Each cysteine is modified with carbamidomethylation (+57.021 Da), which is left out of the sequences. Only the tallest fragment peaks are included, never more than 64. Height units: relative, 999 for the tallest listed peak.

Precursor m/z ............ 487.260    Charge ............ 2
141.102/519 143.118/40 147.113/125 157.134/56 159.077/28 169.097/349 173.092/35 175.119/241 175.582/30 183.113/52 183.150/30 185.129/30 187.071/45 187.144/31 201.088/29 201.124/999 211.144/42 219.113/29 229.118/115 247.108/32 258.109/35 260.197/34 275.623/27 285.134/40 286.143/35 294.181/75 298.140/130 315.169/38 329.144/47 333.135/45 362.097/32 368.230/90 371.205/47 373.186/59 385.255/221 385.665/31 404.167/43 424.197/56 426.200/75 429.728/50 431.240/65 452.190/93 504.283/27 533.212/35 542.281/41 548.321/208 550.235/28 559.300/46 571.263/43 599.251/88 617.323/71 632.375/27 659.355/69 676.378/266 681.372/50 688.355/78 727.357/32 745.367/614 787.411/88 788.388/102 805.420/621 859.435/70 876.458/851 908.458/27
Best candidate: PAEQYPLR
Match probability: 99%
Modified residues: none | Formula: C44H68N12O13 | Monoisotopic mass: 972.5029 Da | Observed mass: 972.505 Da | Residues the ladder does not order: P6-L7
Peaks accounted for: 876.46 = y7 | 805.42 = y6 | 141.10 = a2 | 169.10 = b2 | 676.38 = y5 | 175.12 = y1 | 385.26 = y3 | 548.32 = y4 | 298.14 = b3 | 788.39 = y6-NH3 | 368.23 = y3-NH3 | 787.41 = y6-H2O | 426.20 = b4 | 859.44 = y7-NH3 | 659.36 = y5-NH3 | 429.73 = y7-H2O²⁺ | 329.14 = internal-AEQ | 211.14 = internal-PL | 173.09 = internal-AE-CO | 258.11 = internal-EQ | 183.15 = internal-PL-CO | 201.09 = internal-AE

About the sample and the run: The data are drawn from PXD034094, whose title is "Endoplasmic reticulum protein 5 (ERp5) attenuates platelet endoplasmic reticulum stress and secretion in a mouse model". Source organism: Mus musculus. Recorded for this sample: genotype: wild type; material: platelet releasate; treatment: thrombin 0.5 U/ml; time: 5 min; sex: male. Cleaved with trypsin. Precursors were fragmented using HCD; instrument: Q Exactive HF.